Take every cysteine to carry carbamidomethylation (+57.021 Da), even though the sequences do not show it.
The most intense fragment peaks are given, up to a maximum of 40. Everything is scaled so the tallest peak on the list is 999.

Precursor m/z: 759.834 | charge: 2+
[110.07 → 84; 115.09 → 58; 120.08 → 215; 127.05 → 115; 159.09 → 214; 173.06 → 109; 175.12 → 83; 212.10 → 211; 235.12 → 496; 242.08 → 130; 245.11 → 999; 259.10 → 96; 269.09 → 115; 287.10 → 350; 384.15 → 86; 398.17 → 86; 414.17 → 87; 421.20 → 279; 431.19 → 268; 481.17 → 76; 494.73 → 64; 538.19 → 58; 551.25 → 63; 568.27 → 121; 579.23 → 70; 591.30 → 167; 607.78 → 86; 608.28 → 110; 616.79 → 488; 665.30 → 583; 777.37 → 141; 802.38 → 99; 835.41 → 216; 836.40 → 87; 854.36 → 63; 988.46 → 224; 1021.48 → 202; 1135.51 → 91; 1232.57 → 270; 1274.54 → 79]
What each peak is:
245.11 → y2 +PE
431.19 → y3 +W
665.30 → y5 +PH
835.41 → y7 +GL
1021.48 → y9 +GE
1135.51 → y10 +N
568.27 → y10^2+
1232.57 → y11 +P
616.79 → y11^2+
173.06 → b2 +N(+0.98)G
287.10 → b3 +N
384.15 → b4 +P
854.36 → b9
607.78 → y11-H2O^2+
608.28 → y11-NH3^2+
269.09 → b3-H2O
481.17 → b5-NH3
538.19 → b6-NH3
259.10 → a3
212.10 → int NP
235.12 → int PH
398.17 → int PNGE
421.20 → int PHW
110.07 → immonium H
159.09 → immonium W
Proposed sequence: N(+0.98)GNPNGEGLPHWPE
Reliability: very likely
Modifications: deamidation on N1
Intensity explained: 77%
Cleavages seen: 8 of 13
From protein: Liver carboxylesterase 1 (CES1, P23141)
Species: Homo sapiens
Residues the ladder does not order: N1-G2, G6-E7, G8-L9, P10-H11, P13-E14

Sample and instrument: The specimen is from Homo sapiens. Experimental condition: method: Q Exactive, LC-MS/MS. Tandem mass spectra were obtained by HCD.